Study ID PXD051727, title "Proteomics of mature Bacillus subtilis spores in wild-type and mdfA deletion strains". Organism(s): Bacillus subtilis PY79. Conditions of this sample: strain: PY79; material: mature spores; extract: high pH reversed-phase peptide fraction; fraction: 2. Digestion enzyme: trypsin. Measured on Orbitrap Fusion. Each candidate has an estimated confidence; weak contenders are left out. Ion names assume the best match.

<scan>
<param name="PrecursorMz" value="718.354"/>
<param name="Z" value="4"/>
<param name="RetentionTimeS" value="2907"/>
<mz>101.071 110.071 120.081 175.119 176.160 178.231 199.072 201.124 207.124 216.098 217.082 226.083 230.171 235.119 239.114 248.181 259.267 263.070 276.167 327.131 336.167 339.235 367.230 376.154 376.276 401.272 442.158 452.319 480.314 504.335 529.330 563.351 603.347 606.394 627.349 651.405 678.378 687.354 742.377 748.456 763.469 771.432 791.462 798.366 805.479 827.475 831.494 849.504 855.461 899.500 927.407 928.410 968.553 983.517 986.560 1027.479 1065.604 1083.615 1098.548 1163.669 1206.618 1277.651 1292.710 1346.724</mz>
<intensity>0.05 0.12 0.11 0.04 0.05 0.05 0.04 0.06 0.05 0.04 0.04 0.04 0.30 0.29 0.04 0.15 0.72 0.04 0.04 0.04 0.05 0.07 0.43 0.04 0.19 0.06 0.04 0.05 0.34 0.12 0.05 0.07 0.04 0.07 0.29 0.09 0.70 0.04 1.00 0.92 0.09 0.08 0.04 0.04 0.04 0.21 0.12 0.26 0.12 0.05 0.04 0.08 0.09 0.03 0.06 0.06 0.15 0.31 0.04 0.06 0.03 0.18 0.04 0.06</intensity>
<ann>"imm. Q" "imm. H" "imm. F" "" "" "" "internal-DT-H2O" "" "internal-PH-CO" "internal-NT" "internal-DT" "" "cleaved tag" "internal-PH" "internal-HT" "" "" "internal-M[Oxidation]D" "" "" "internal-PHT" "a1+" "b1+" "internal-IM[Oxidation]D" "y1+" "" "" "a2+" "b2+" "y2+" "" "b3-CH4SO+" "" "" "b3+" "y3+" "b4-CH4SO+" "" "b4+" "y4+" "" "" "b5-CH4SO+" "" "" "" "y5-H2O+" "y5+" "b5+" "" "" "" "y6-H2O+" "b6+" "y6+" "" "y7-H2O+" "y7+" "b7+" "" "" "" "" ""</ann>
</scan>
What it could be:
1) [TMT6plex]-HIM[Oxidation]DIQDTDENTEPHTPFQK[TMT6plex] | 0.99
Formula: C118[13C]8H194N30[15N]2O42S; Theoretical neutral mass: 2869.3958 Da; Share of listed intensity explained: 73%; Bonds covered: 14 of 19; Precursor neutral mass: 2869.387 Da